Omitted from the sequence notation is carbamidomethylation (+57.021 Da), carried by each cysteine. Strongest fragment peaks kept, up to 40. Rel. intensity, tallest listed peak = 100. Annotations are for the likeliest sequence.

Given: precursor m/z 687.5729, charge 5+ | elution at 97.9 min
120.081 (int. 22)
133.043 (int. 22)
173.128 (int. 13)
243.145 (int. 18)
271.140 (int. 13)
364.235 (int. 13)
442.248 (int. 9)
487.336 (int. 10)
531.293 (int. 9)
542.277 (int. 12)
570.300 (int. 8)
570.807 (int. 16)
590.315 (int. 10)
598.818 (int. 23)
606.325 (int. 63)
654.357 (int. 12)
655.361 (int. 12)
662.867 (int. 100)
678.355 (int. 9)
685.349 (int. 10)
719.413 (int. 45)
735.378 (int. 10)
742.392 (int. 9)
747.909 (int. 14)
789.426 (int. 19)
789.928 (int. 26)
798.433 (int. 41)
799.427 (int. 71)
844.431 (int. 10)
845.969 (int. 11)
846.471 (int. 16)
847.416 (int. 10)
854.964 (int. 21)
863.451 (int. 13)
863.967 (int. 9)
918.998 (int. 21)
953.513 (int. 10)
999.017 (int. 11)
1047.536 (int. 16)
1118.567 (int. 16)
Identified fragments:
| m/z | ion |
|---|---|
| 487.34 | y4 |
| 570.81 | y9^2+ |
| 606.33 | y10^2+ |
| 662.87 | y11^2+ |
| 442.25 | y11^3+ |
| 719.41 | y12^2+ |
| 799.43 | y13^2+ |
| 863.45 | y14^2+ |
| 364.24 | b3 |
| 678.36 | b6 |
| 747.91 | b13^2+ |
| 798.43 | b14^2+ |
| 854.96 | b15^2+ |
| 919.00 | b16^2+ |
| 999.02 | b17^2+ |
| 654.36 | y11-NH3^2+ |
| 789.43 | b14-H2O^2+ |
| 789.93 | b14-NH3^2+ |
| 845.97 | b15-H2O^2+ |
| 120.08 | immonium F |
| 133.04 | immonium C(cam) |
| 846.47 | b15-H2O^2+ isotope |
Peptide: ILHNAESLELRAFTLQCLLAMNRHDLARK (very likely)
Formula: C149H249N47O42S2
Matched intensity: 73%
Backbone bonds with an ion: 11 of 28
Protein: Coatomer subunit epsilon (LOC113503389, A0A7E5WLW0)
Species: Trichoplusia ni
Residues whose order the peaks leave open: I1-H3, N4-E6, S7-F13, M21-D25, L26-K29

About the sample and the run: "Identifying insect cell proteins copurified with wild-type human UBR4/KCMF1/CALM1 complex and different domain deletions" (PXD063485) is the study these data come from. Sample species: Trichoplusia ni. Sample conditions: strain: High Five cells; material: purified recombinant human UBR4/KCMF1/CALM1 complex with copurified insect proteins; extract: HisTrap affinity and size-exclusion purification. The peptides come from proteins digested with trypsin. The fragmentation method was HCD, and the measurements were made on Orbitrap Exploris 480.